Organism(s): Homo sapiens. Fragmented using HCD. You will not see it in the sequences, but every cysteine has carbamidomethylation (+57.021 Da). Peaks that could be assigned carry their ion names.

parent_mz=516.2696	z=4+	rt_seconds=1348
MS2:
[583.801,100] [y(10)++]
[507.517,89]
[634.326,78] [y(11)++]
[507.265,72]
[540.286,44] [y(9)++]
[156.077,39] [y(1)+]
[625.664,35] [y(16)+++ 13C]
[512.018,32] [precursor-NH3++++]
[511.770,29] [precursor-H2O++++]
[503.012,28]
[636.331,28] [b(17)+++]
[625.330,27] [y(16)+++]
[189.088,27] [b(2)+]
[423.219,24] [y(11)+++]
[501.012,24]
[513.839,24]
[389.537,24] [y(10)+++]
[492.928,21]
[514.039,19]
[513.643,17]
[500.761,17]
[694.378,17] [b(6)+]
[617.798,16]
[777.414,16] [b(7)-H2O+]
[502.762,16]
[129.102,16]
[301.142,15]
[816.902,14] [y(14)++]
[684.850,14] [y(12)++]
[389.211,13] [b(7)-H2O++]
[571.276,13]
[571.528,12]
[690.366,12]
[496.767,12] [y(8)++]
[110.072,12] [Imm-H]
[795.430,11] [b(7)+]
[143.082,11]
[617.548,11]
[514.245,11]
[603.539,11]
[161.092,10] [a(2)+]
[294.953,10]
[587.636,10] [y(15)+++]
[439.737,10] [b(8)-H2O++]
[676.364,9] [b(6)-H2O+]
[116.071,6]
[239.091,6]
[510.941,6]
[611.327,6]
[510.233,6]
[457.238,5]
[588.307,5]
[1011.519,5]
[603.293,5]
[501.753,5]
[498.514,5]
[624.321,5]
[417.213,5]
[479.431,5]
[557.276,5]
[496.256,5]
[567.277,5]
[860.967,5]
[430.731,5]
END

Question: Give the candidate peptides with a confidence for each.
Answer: STIKYTTTSSSSRKSYKH
Conf.: 0.99

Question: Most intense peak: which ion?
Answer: The peak at m/z 583.801 is the ion y(10)++, which here means the last 10 residues (SSSSRKSYKH), charge 2+.

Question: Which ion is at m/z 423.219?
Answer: The peak at m/z 423.219 is the ion y(11)+++, which here means the last 11 residues (TSSSSRKSYKH), charge 3+.

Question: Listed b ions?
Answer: b2, b6, b7 and b17.

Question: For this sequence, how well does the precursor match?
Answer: Expected m/z 516.2695; deviation +0.1 ppm.